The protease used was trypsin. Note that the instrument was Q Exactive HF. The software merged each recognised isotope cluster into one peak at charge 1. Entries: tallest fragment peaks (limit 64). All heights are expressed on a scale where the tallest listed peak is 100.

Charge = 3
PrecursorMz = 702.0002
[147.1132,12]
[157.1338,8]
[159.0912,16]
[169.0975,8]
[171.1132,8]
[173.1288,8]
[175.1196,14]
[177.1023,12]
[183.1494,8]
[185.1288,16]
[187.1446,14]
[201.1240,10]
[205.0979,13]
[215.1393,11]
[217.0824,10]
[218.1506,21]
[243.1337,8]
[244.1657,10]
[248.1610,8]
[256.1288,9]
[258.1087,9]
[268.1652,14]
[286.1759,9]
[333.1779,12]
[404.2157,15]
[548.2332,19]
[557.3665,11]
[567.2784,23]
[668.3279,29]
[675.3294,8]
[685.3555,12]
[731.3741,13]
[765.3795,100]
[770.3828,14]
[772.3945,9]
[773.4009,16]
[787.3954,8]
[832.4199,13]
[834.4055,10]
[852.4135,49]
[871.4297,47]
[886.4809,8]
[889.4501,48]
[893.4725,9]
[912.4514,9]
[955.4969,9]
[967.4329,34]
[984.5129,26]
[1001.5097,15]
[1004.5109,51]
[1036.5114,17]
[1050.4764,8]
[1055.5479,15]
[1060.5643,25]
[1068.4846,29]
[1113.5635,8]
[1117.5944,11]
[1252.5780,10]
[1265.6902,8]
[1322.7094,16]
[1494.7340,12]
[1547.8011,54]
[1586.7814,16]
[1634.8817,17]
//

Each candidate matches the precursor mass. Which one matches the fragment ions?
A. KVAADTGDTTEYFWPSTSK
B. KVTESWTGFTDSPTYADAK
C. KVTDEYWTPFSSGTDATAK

B. Matched b and y ions: 3 for A, 15 for B and 2 for C.

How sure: 99%
Peak labels:
147.11 → y1
159.09 → immonium W
177.10 → internal GF-CO
201.12 → y2-NH3
205.10 → internal GF
217.08 → internal ES
218.15 → y2
258.11 → internal ADA
333.18 → y3
404.22 → y4
548.23 → internal PTYAD
567.28 → y5
668.33 → y6
731.37 → b6
765.38 → y7
832.42 → b7
834.41 → y8-H2O
852.41 → y8
871.43 → b8-H2O
889.45 → b8
967.43 → y9
1036.51 → b9
1050.48 → y10-H2O
1068.48 → y10
1252.58 → b11